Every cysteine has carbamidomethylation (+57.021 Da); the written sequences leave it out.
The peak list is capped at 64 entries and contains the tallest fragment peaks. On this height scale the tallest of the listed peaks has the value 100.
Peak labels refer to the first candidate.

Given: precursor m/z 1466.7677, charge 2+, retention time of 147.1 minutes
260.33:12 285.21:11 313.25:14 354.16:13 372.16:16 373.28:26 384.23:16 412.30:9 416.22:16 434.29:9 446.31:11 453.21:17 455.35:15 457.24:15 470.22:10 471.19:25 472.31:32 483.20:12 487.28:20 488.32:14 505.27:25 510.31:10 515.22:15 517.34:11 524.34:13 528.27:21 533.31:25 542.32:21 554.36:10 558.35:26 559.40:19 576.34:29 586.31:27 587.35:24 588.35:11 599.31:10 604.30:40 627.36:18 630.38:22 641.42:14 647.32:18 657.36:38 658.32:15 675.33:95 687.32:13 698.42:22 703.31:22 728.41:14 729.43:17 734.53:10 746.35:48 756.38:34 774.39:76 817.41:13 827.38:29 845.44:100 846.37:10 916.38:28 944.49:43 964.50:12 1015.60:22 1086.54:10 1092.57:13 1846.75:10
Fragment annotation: b10 at 845.44, b8 at 675.33, b9 at 774.39, a9 at 746.35, b11 at 944.49, b7 at 604.30, b8-H2O at 657.36, b9-H2O at 756.38, y4 at 472.31, a7 at 576.34, b10-H2O at 827.38, b7-H2O at 586.31, y3 at 373.28, b6 at 533.31, a6 at 505.27, y5 at 587.35, b12 at 1015.60, a8 at 647.32, y4-NH3 at 455.35, b8-H2O isotope at 658.32, b6-H2O at 515.22, a10 at 817.41, y9 at 1092.57, y8 at 964.50, y2 at 260.33, y5 isotope at 588.35, b13 at 1086.54, y6 at 734.53, b10 isotope at 846.37, a5 at 434.29
Putative peptide: FGVSAAAAVAVAAGPAEAAEEKTEFDVILK
Estimated confidence: confident, 99%
Modified residues: none
Elemental formula: C132H210N32O43
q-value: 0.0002
Measured neutral mass: 2931.521 Da
Stretches of unproven order: F1-A6, G14-E21, T23-E24, L29-K30

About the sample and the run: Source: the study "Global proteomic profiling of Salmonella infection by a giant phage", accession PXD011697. Enzyme used for proteolysis: trypsin. Measured on Orbitrap Fusion Lumos. Fragment m/z values are accurate only to about 0.5.